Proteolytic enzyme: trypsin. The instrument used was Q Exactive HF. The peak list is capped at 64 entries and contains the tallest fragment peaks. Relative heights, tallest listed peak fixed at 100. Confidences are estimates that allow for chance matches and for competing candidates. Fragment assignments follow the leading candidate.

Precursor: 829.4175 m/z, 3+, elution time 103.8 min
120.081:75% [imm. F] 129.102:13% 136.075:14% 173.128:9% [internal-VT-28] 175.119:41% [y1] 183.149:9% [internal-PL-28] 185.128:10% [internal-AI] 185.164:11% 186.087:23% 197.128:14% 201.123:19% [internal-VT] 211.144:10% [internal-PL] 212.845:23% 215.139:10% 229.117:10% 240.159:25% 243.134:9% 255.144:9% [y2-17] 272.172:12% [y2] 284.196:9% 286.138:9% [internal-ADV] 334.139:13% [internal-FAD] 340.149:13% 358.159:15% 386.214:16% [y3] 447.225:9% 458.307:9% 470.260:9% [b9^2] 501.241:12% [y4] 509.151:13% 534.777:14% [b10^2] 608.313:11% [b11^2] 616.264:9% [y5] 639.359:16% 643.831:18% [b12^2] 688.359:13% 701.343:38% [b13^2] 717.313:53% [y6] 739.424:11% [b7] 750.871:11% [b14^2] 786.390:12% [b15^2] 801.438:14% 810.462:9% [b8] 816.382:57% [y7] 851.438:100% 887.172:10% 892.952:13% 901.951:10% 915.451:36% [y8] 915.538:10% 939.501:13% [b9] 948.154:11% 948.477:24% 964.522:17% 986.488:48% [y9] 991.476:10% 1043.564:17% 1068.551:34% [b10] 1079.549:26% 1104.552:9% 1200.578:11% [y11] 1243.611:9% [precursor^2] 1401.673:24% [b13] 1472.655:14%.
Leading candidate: RPLMGAIAEEFADVAVVTDDNPR [0.99]
Mods: none | Formula: C107H172N30O36S | Calculated monoisotopic mass: 2485.2271 Da | Intensity explained: 56% | Backbone bonds with an ion: 16 of 22 | Neutral mass: 2485.231 Da